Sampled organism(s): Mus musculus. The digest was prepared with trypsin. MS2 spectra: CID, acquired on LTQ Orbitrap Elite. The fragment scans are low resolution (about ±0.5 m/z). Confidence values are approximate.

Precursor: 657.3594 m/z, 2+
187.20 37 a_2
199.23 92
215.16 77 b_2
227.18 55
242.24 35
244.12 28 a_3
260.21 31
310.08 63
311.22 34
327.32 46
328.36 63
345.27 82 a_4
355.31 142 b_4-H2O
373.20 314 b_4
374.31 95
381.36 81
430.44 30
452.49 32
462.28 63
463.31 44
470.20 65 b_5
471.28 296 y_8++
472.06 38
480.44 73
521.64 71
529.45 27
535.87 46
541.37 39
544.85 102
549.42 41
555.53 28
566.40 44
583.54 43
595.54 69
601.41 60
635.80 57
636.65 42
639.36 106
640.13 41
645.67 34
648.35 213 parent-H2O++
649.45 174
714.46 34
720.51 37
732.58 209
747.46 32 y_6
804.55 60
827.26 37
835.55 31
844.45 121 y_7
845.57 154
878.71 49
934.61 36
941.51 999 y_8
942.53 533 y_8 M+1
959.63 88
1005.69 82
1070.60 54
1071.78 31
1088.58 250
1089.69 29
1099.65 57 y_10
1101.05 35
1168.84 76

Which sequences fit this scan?
ITGTPPPEFVQK
Confidence: confident

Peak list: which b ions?
b2, b4 and b5.

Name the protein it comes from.
Mitogen-activated protein kinase 12 (Mapk12, O08911), residues 241 to 252.